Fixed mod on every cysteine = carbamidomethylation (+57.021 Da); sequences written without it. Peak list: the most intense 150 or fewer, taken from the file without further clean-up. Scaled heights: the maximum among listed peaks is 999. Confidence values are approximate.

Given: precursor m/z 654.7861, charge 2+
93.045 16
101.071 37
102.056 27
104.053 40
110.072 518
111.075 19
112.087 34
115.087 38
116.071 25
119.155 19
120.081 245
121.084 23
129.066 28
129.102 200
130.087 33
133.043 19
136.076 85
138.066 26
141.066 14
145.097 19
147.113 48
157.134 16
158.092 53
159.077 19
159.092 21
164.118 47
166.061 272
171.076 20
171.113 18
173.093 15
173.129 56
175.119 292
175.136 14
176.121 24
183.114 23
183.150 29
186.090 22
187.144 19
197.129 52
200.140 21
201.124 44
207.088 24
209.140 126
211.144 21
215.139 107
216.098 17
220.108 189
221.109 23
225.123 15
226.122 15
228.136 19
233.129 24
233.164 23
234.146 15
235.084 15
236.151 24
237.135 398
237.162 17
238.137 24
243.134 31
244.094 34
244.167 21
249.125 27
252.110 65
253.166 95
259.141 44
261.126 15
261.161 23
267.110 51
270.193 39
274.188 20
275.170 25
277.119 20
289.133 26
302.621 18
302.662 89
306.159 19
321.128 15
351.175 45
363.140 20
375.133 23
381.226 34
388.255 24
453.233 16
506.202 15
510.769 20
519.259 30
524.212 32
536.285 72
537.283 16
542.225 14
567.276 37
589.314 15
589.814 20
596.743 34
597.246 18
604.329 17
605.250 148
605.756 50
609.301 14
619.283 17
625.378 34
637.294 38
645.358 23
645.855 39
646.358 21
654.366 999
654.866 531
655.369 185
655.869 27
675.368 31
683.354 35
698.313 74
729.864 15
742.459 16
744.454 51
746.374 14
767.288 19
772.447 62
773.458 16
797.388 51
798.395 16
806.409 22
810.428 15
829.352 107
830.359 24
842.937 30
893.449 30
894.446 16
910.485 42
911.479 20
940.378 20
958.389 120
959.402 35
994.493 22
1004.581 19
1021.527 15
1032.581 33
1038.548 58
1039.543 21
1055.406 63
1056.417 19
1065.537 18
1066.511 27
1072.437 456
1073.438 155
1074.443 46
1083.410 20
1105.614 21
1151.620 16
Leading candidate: VHNEMMNFMR - 99%
Molecular formula: C54H85N17O15S3; Calculated monoisotopic mass: 1307.5573 Da; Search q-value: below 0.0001; From protein: Major egg antigen (EmuJ_000236500, A0A087W1Z7); Taxon: Echinococcus multilocularis; Observed mass: 1307.558 Da
Labelled peaks:
immonium E: 102.056
immonium M: 104.053
immonium H: 110.072
immonium H+i: 111.075
immonium R-NH3: 112.087
immonium F: 120.081
immonium F+i: 121.084
y1-NH3: 158.092
y1: 175.119
y1+i: 176.121
a2: 209.140
internal NE-CO: 216.098
b2: 237.135
b2+i: 238.137
internal NE: 244.094
internal HN: 252.110
y2-NH3: 289.133
y2: 306.159
b3: 351.175
b6-NH3^2: 363.140
internal NEM: 375.133
y3: 453.233
y4: 567.276
y9-NH3^2: 596.743
y9-NH3^2+i: 597.246
y9^2: 605.250
y9^2+i: 605.756
y5: 698.313
y6: 829.352
y6+i: 830.359
y7-H2O: 940.378
y7: 958.389
y8-NH3: 1055.406
y8-NH3+i: 1056.417
y8: 1072.437
y8+i: 1073.438
y8+2i: 1074.443

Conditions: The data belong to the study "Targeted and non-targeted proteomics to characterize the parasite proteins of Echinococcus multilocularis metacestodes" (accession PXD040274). Taxon: Echinococcus multilocularis. Recorded for this sample: material: metacestode vesicle tissue; method: nanoLC C18, Q Exactive, data-dependent label-free. Digestion enzyme: trypsin. The data were collected using HCD fragmentation.